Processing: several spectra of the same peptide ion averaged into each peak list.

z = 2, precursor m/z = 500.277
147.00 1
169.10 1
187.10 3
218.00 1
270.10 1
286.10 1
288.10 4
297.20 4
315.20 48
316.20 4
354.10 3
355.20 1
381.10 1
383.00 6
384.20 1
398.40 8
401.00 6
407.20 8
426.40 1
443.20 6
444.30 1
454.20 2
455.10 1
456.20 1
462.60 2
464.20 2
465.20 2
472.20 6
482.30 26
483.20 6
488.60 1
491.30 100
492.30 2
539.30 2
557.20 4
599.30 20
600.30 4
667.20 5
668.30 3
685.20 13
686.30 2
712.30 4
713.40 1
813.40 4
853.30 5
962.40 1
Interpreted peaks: 315.20 = y3 +PAK, 443.20 = y4 +Q, 599.30 = y6 +VG, 712.30 = y7 +L, 813.40 = y8 +T, 407.20 = y8 2+, 187.10 = b2 +GE, 288.10 = b3 +T, 401.00 = b4 +L, 557.20 = b6 +VG, 685.20 = b7 +Q, 853.30 = b9 +PA, 297.20 = y3-H2O, 383.00 = b4-H2O, 482.30 = b5-H2O, 667.20 = b7-H2O, 491.30 = precursor-H2O 2+, 444.30 = y4 iso1, 600.30 = y6 iso1, 686.30 = b7 iso1, 713.40 = y7 iso1
Likeliest peptide: GETLVGQPAK, very strong, 99%
Modifications: none
Chemical formula: C43H74N12O15
Calculated mass: 998.5397 Da
Share of listed intensity explained: 83%
Source protein: Chaperone protein DnaK (dnaK, P0A6Y8)

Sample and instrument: The origin of the sample is Escherichia coli. The spectra were recorded with CID fragmentation. Fragments were measured at unit resolution, so match them within 0.5 m/z.